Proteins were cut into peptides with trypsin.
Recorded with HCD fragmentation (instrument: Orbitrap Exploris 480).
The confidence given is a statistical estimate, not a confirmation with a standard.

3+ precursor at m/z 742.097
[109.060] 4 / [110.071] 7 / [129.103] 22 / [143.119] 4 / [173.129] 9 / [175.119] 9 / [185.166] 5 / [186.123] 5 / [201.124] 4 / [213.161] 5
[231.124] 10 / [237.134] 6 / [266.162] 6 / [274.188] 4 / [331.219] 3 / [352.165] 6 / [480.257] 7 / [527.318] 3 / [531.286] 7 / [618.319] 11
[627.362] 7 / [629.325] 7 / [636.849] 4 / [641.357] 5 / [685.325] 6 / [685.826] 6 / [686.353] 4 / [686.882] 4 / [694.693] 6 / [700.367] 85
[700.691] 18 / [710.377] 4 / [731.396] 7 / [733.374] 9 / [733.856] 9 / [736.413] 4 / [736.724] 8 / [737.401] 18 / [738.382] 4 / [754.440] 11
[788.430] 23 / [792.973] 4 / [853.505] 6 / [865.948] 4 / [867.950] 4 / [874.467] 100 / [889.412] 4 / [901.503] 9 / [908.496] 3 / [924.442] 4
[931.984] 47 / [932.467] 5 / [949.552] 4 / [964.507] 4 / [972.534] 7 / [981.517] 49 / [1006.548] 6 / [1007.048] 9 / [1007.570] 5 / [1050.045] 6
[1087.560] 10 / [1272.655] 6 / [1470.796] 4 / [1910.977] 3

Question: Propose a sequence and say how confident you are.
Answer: {"VLDKANIVVGKDALGLSGAEVR": 0.99}

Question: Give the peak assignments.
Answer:
m/z 175.119: y1
m/z 274.188: y2
m/z 531.286: y5
m/z 618.319: y6
m/z 731.396: y7
m/z 788.430: y8
m/z 901.503: y9
m/z 972.534: y10
m/z 1087.560: y11
m/z 636.849: y13++
m/z 1470.796: y15
m/z 1006.548: y20++
m/z 213.161: b2
m/z 527.318: b5
m/z 641.357: b6
m/z 754.440: b7
m/z 853.505: b8
m/z 737.401: b7-NH3
m/z 185.166: a2
m/z 736.413: parent-NH3+++
m/z 1007.048: y20++ iso1

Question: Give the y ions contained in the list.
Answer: y1, y2, y5, y6, y7, y8, y9, y10, y11, y13, y15 and y20.